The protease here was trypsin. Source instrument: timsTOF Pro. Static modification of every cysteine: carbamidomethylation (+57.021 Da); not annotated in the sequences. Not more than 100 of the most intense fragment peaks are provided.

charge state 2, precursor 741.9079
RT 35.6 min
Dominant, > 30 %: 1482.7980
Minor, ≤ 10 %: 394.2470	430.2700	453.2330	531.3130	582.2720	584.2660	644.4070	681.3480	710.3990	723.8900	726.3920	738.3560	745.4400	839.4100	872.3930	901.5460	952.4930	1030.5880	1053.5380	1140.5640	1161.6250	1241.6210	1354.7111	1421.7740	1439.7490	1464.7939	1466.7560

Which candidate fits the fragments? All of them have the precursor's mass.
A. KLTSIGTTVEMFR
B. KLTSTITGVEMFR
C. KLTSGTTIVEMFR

B. In terms of matched b and y ions, the counts are 11 for A, 17 for B and 11 for C.

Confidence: 99%
Fragment assignments:
precursor 1482.7980
y7 839.4100
y11 1241.6210
y10 1140.5640
y8 952.4930
y6 738.3560
y9 1053.5380
b6 644.4070
b7 745.4400
y3 453.2330
b5 531.3130
y4 582.2720
y12 1354.7111
b9 901.5460
y5 681.3480
b11 1161.6250
b4 430.2700
b10 1030.5880